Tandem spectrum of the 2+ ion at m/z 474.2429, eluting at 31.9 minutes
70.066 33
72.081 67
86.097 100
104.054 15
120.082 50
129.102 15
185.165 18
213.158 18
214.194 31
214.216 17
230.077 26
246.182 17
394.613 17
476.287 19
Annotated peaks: y4 476.287, b2 230.077, immonium V 72.081, immonium L/I 86.097
Suggested sequence: DNLEVTTR
Certainty: fairly high
Modifications: none; Calculated monoisotopic mass: 946.4720 Da; Matched intensity: 48%; Backbone bonds with an ion: 2 of 7; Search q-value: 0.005

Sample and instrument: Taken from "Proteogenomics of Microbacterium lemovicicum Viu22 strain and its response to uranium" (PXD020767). Species: Microbacterium sp. LEw-1055. Sample details: strain: Viu22. Enzyme: trypsin. Instrument of acquisition: Q Exactive HF.